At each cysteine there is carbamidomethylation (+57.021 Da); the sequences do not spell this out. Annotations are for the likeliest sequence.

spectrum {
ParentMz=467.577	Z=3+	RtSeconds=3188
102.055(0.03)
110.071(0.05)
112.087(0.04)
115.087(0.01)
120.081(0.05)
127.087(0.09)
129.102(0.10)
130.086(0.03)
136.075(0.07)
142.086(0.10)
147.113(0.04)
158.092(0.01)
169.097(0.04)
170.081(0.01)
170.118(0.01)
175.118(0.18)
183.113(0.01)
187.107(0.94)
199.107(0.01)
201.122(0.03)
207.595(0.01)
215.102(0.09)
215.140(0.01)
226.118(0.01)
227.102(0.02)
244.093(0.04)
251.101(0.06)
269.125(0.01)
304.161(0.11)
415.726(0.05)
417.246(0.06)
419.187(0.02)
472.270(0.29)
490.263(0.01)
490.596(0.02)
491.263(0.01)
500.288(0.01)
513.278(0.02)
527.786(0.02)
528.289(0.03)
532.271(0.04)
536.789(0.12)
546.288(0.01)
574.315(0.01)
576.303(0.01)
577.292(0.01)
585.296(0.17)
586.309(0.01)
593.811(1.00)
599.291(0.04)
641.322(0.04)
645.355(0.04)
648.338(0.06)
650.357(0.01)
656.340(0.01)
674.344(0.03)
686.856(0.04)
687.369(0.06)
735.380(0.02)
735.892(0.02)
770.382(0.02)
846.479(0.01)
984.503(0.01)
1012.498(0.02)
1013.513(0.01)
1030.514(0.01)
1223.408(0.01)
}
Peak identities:
- 175.118: y1
- 304.161: y2
- 417.246: y3
- 546.288: y4
- 674.344: y5
- 415.726: y6²⁺
- 472.270: y7²⁺
- 536.789: y8²⁺
- 593.811: y9²⁺
- 215.102: b2
- 158.092: y1-NH3
- 656.340: y5-H2O
- 527.786: y8-H2O²⁺
- 585.296: y9-NH3²⁺
- 187.107: a2
- 244.093: int NE
- 513.278: int NELR
- 102.055: imm(E)
- 112.087: imm(R-NH3)
Suggested sequence: DVNELRQELER (99%)
Molecular formula: C57H97N19O22 | Monoisotopic mass: 1399.7056 Da | Matched intensity: 70% | Backbone bonds with an ion: 9 of 10 | Protein match: Midasin (MDN1, Q9NU22) | Location: 5280-5290 | Neutral mass: 1399.709 Da

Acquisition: Origin (species): Homo sapiens. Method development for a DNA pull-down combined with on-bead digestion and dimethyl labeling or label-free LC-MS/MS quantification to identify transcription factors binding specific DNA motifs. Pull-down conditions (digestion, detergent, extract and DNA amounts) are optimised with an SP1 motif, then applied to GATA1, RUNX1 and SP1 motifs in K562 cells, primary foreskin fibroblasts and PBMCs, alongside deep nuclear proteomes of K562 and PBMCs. Recorded for this sample: method: label-free. Cleavage enzyme: trypsin. Dissociation method: HCD.